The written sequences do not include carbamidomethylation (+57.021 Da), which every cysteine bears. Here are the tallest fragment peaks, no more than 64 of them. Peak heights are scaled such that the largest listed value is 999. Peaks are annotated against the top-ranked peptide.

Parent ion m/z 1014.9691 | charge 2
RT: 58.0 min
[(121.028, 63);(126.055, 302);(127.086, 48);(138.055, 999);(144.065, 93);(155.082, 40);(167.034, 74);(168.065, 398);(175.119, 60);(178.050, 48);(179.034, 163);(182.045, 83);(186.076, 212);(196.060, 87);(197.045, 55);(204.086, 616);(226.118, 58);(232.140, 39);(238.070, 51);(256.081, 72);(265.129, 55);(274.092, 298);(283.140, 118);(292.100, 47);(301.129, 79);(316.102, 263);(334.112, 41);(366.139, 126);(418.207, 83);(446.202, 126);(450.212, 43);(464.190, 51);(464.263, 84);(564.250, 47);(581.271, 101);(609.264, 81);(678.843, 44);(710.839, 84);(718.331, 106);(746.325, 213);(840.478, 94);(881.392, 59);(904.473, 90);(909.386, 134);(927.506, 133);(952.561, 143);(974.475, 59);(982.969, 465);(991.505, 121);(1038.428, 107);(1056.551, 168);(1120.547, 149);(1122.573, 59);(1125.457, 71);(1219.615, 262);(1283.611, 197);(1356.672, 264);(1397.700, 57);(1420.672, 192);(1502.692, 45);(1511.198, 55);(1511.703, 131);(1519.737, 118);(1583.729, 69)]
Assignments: 175.119 (y1); 232.140 (y2); 450.212 (y4); 904.473 (y8); 991.505 (y9); 1120.547 (y10); 1283.611 (y11); 1420.672 (y12); 710.839 (y12++); 1583.729 (y13); 155.082 (b2); 283.140 (b3); 446.202 (b4); 609.264 (b5); 746.325 (b6); 909.386 (b7); 1038.428 (b8); 1125.457 (b9); 840.478 (y8-CH4SO); 927.506 (y9-CH4SO); 974.475 (y9-NH3); 1056.551 (y10-CH4SO); 1219.615 (y11-CH4SO); 1356.672 (y12-CH4SO); 678.843 (y12-CH4SO++); 1519.737 (y13-CH4SO); 265.129 (b3-H2O); 127.086 (a2); 418.207 (a4); 581.271 (a5); 718.331 (a6); 881.392 (a7); 982.969 (p-CH4SO++); 464.190 (int. YYH)
Best match: GPQYYHYESPMILAM[+15.9949]GR - 95%
Precursor mass error: +0.1 ppm
Precursor neutral mass: 2027.924 Da
Order not fixed by the main ion series: G1-P2, P10-L13, A14-M15

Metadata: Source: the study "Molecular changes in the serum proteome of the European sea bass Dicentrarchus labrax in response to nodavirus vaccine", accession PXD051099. The sample under study is from Dicentrarchus labrax. Sample details: material: blood serum. Proteins were proteolysed with trypsin. MS used: Orbitrap Exploris 480.